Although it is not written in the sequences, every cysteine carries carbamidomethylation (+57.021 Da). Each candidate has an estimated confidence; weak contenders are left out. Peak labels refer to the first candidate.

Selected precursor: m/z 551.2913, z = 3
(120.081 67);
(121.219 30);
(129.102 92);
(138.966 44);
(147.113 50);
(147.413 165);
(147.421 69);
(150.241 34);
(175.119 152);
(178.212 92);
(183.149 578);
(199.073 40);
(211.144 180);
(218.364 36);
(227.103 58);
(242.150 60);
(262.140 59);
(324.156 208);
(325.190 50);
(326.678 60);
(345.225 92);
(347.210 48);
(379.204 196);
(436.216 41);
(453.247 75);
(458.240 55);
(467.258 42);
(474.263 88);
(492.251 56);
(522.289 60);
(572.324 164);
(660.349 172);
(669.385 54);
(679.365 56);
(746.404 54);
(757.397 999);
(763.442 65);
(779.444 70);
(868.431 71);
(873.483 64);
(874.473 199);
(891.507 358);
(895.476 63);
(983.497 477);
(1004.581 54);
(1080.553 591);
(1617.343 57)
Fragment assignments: 175.119 y(1), 345.225 y(3), 474.263 y(4), 660.349 y(5), 757.397 y(6), 379.204 y(6)^2+, 983.497 y(8), 492.251 y(8)^2+, 1080.553 y(9), 347.210 b(3), 572.324 b(5), 669.385 b(6), 895.476 b(8), 868.431 y(7)-H2O, 326.678 b(6)-NH3^2+, 227.103 internal PE, 324.156 internal PPE, 120.081 immonium F
Best hit: FKAPQPPEPWEGIR
Posterior probability: 99%
Mods: none
Monoisotopic mass: 1650.8518 Da
Intensity explained: 56%
Cleavages seen: 8 of 13
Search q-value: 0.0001
Precursor neutral mass: 1650.852 Da
Stretches of unproven order: F1-A3, P4-Q5, P7-E8, G12-I13

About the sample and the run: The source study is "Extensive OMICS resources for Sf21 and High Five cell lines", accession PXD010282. Species listed for the study: Spodoptera frugiperda and Trichoplusia ni. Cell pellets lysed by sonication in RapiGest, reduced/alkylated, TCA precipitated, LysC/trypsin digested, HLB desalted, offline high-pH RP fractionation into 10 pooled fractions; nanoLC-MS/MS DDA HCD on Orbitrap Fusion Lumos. Sample conditions: strain: High Five; material: cells; extract: tryptic peptides, high pH reversed-phase prefractionated; method: MaxQuant Andromeda peak list, HCD FTMS. The sample was digested using trypsin. Fragment m/z values are singly charged equivalents where a charge could be assigned, and as recorded otherwise.